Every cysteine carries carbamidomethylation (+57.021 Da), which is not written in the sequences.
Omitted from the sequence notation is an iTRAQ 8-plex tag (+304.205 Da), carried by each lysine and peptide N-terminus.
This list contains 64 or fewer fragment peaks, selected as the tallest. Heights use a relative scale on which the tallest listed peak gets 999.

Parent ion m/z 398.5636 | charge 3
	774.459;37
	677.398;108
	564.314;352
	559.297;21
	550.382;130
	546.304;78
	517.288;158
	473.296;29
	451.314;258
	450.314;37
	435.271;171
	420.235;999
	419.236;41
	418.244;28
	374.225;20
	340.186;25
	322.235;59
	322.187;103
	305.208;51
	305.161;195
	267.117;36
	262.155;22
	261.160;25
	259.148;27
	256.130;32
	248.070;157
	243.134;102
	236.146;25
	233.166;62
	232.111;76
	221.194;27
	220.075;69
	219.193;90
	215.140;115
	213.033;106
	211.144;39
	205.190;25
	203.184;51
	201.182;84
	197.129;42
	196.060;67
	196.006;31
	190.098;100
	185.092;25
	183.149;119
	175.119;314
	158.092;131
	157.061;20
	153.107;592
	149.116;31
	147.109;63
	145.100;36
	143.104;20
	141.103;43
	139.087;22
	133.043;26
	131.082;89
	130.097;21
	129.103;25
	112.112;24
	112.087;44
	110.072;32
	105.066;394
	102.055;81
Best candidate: DPLELFR (very high)
PTMs: only the fixed ones | Precursor error: -5.8 ppm | Share of listed intensity explained: 50% | Backbone bonds with an ion: 6 of 6 | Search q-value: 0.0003 | Observed mass: 1192.669 Da | Residues the ladder does not order: none
What each peak is:
* 102.055 = imm E
* 112.087 = imm R-NH3
* 158.092 = y1-NH3
* 175.119 = y1
* 183.149 = PL-CO internal
* 211.144 = PL internal
* 215.140 = LE-CO internal
* 233.166 = LF-CO internal
* 243.134 = LE internal
* 261.160 = LF internal
* 305.161 = y2-NH3
* 322.187 = y2
* 340.186 = PLE internal
* 418.244 = y3-NH3
* 420.235 = b1
* 435.271 = y3
* 517.288 = b2
* 546.304 = y4-H2O
* 564.314 = y4
* 677.398 = y5

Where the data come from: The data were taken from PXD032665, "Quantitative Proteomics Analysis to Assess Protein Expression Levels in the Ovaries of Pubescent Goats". Material from Capra hircus was analysed. Proteins were proteolysed with trypsin. The spectra were recorded on Q Exactive HF.